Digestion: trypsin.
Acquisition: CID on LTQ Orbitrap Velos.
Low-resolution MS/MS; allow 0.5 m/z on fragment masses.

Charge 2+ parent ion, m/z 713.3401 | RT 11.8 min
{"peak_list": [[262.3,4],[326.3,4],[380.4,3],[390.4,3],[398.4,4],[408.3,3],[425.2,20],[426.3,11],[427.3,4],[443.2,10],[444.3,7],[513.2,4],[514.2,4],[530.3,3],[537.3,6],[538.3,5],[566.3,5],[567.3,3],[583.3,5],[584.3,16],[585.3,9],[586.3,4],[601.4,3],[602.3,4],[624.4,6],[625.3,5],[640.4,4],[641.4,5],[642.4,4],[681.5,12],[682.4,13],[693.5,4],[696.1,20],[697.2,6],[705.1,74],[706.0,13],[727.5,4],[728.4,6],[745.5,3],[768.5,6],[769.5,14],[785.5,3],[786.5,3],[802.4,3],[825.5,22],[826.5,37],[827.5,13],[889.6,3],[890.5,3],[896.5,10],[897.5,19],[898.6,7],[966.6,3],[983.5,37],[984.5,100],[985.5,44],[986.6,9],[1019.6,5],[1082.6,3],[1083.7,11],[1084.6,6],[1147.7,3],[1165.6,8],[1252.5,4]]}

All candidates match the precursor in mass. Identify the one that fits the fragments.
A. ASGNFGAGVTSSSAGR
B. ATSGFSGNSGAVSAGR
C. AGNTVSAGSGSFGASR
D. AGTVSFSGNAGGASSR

C fits best. Matched b and y ions: 1 for A, 2 for B, 16 for C and 1 for D.

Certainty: near certain
Assignments:
m/z 262.3: y2
m/z 326.3: b4-H2O
m/z 390.4: y4
m/z 425.2: b5-H2O
m/z 443.2: b5
m/z 513.2: b6-NH3
m/z 530.3: b6
m/z 537.3: y5
m/z 584.3: b7-NH3
m/z 601.4: b7
m/z 624.4: y6
m/z 640.4: b8-H2O
m/z 641.4: b8-NH3
m/z 681.5: y7
m/z 727.5: b9-H2O
m/z 728.4: b9-NH3
m/z 745.5: b9
m/z 768.5: y8
m/z 802.4: b10
m/z 825.5: y9
m/z 889.6: b11
m/z 896.5: y10
m/z 966.6: y11-NH3
m/z 983.5: y11
m/z 1019.6: b12-NH3
m/z 1082.6: y12
m/z 1147.7: b14-NH3
m/z 1165.6: y13-H2O